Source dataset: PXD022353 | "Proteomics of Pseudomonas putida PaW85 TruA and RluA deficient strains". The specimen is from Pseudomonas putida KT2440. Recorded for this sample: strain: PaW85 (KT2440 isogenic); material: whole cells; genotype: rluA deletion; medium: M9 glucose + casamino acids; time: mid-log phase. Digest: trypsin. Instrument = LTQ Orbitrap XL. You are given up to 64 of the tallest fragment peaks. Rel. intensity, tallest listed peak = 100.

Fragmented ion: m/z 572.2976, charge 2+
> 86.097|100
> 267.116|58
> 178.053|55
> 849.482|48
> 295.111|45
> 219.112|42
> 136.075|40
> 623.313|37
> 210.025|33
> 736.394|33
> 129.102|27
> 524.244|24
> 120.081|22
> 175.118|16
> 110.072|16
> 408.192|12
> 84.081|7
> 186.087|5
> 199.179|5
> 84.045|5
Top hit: YMLLVFSDR
Match confidence: very high, 99%
Modified residues: none; Elemental formula: C53H82N12O14S; Calculated mass: 1142.5794 Da; Bonds covered: 5 of 8; Precursor neutral mass: 1142.581 Da
Peak annotations: immonium L/I (86.097), immonium F (120.081), immonium Y (136.075), y1 (175.118), a2 (267.116), b2 (295.111), b3 (408.192), y4 (524.244), y5 (623.313), y6 (736.394), y7 (849.482)